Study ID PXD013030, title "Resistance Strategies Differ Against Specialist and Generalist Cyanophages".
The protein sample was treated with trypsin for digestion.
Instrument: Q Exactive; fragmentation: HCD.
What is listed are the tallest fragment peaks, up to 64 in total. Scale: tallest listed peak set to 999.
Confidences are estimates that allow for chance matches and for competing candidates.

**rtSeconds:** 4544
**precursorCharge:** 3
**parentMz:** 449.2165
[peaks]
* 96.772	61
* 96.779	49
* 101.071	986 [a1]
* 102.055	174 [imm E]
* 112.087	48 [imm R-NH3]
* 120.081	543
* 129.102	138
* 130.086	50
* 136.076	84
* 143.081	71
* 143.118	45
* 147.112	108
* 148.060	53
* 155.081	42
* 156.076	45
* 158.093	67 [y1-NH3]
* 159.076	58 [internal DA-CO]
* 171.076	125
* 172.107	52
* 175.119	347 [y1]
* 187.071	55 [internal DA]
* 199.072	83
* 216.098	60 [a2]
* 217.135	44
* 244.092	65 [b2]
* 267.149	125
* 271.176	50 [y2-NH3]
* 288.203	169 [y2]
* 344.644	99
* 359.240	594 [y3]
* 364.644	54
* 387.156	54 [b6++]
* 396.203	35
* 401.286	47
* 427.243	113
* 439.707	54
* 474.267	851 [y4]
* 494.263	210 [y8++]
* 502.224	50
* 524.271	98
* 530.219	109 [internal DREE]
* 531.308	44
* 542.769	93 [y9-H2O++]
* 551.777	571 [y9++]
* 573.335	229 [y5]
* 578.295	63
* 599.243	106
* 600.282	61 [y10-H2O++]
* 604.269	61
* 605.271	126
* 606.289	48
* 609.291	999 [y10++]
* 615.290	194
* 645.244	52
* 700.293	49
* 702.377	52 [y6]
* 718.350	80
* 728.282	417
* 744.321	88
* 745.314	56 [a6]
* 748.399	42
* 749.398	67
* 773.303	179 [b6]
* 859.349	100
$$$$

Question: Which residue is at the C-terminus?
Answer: Arginine, i.e. R.

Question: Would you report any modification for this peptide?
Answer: Yes. To be listed: carbamidomethylation on the N-terminus.

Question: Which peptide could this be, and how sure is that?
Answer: (cam)-ADDREEVDALR (high)

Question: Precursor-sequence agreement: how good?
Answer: The calculated m/z equals 449.2163; accordingly, the error equals +0.5 ppm.

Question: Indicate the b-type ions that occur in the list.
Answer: b2 and b6.

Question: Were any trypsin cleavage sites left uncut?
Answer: 1, C-terminal to R4.